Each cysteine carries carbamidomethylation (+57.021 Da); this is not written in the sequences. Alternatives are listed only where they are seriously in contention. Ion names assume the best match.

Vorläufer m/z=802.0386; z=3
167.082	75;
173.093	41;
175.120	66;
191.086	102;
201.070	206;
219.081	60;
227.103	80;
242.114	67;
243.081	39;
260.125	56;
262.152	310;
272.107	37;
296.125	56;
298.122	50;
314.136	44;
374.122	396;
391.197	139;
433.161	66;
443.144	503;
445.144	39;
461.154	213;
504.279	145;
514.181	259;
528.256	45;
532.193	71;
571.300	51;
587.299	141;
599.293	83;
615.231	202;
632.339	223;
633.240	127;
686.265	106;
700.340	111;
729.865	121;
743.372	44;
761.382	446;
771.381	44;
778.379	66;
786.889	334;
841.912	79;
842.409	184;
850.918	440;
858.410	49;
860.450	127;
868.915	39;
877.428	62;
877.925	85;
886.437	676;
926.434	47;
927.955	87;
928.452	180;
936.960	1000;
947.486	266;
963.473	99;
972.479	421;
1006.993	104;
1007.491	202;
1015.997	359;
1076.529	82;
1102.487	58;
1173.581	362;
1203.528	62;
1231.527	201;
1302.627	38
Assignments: y1 = 175.120, y2 = 262.152, y3 = 391.197, y4 = 504.279, y5 = 632.339, y6 = 761.382, y7 = 860.450, y8 = 947.486, y9 = 1076.529, y10 = 1173.581, y10++ = 587.299, y11 = 1302.627, y12++ = 729.865, y13++ = 786.889, y14++ = 850.918, y15++ = 886.437, y16++ = 936.960, y17++ = 972.479, y18++ = 1015.997, b2 = 243.081, b3 = 374.122, b4 = 461.154, b5 = 532.193, b6 = 633.240, b10 = 1102.487, b11 = 1231.527, y6-H2O = 743.372, y13-NH3++ = 778.379, y14-H2O++ = 841.912, y14-NH3++ = 842.409, y15-H2O++ = 877.428, y15-NH3++ = 877.925, y16-H2O++ = 927.955, y16-NH3++ = 928.452, y17-H2O++ = 963.473, y18-H2O++ = 1006.993, y18-NH3++ = 1007.491, b4-H2O = 443.144, b5-H2O = 514.181, b6-H2O = 615.231, b7-H2O = 686.265, a4 = 433.161, a11 = 1203.528, internal-AT = 173.093, internal-MS-CO = 191.086, internal-MS-H2O = 201.070, internal-MS = 219.081, internal-EP = 227.103, internal-SAT-H2O = 242.114, internal-SAT = 260.125, internal-PES-H2O = 296.125, internal-PES = 314.136, internal-QNRE = 528.256
Candidates:
#1 [Gln->pyro-Glu]-QMMSATAQNREPESVEQLESR	firm, 99%
PTMs: cyclisation to pyroglutamate on the N-terminus
Calculated monoisotopic mass: 2403.0795 Da
Precursor mass error: +6.0 ppm
Explained intensity: 94%
Backbone bonds with an ion: 19 of 20
Protein match: Sorting nexin-8 (SNX8, Q9Y5X2)
Species: Homo sapiens
Neutral mass: 2403.094 Da

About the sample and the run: In terms of species, the sample is from Homo sapiens. The protease used was trypsin. Frag. method: HCD.